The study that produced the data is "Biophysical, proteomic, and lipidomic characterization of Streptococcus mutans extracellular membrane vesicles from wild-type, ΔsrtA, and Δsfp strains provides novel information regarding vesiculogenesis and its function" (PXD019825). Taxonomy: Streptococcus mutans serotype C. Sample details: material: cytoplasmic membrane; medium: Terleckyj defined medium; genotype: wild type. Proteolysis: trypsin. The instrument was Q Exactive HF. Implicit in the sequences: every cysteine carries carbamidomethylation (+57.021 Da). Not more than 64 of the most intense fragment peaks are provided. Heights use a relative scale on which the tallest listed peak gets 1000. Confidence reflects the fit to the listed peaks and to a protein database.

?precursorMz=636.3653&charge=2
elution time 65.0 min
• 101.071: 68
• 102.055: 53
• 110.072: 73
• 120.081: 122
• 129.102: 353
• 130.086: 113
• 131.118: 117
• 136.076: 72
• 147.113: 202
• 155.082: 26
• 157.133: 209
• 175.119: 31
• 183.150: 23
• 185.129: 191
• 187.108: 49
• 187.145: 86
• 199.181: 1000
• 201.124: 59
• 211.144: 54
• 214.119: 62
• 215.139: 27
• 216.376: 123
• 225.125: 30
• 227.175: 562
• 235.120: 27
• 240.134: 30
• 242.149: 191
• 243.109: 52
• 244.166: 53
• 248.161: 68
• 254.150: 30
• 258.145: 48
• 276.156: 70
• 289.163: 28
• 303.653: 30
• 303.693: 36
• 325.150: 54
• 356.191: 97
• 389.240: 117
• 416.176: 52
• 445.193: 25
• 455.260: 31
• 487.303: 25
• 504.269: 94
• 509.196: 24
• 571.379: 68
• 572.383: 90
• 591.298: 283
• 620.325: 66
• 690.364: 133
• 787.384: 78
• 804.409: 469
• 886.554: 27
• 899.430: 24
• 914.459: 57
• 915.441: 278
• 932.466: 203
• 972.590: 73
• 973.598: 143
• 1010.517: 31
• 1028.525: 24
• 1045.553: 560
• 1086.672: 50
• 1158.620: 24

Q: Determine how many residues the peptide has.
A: 11 residues in total.

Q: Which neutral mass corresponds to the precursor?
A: It comes to 1270.716 Da, via (m/z − 1.00728) × 2.

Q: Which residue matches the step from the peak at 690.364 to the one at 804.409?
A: The step is 114.045; asparagine (N) has residue mass 114.043 and matches it.

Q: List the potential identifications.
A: LILQNVSDLEK (99%)

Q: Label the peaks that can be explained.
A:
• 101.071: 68 immonium Q
• 102.055: 53 immonium E
• 110.072: 73 n/a
• 120.081: 122 n/a
• 129.102: 353 y1-H2O
• 130.086: 113 y1-NH3
• 131.118: 117 n/a
• 136.076: 72 n/a
• 147.113: 202 y1
• 155.082: 26 n/a
• 157.133: 209 n/a
• 175.119: 31 n/a
• 183.150: 23 n/a
• 185.129: 191 n/a
• 187.108: 49 internal-VS
• 187.145: 86 n/a
• 199.181: 1000 a2
• 201.124: 59 n/a
• 211.144: 54 n/a
• 214.119: 62 internal-NV
• 215.139: 27 n/a
• 216.376: 123 n/a
• 225.125: 30 n/a
• 227.175: 562 b2
• 235.120: 27 n/a
• 240.134: 30 n/a
• 242.149: 191 internal-LQ
• 243.109: 52 internal-QN
• 244.166: 53 n/a
• 248.161: 68 n/a
• 254.150: 30 n/a
• 258.145: 48 y2-H2O
• 276.156: 70 y2
• 289.163: 28 n/a
• 303.653: 30 n/a
• 303.693: 36 n/a
• 325.150: 54 n/a
• 356.191: 97 internal-LQN
• 389.240: 117 y3
• 416.176: 52 internal-NVSD
• 445.193: 25 internal-SDLE
• 455.260: 31 internal-LQNV
• 487.303: 25 n/a
• 504.269: 94 y4
• 509.196: 24 n/a
• 571.379: 68 n/a
• 572.383: 90 n/a
• 591.298: 283 y5
• 620.325: 66 n/a
• 690.364: 133 y6
• 787.384: 78 y7-NH3
• 804.409: 469 y7
• 886.554: 27 n/a
• 899.430: 24 n/a
• 914.459: 57 y8-H2O
• 915.441: 278 y8-NH3
• 932.466: 203 y8
• 972.590: 73 n/a
• 973.598: 143 n/a
• 1010.517: 31 n/a
• 1028.525: 24 y9-NH3
• 1045.553: 560 y9
• 1086.672: 50 n/a
• 1158.620: 24 n/a

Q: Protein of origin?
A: RNA-binding transcriptional accessory protein (IGS65_004305, A0AAX1K4J3), residues 126 to 136.

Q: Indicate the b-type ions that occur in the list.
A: b2.

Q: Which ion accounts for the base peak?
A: m/z 199.181 represents a2, namely the first 2 residues (LI), charge 1+, minus CO.

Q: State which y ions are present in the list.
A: y1, y2, y3, y4, y5, y6, y7, y8 and y9.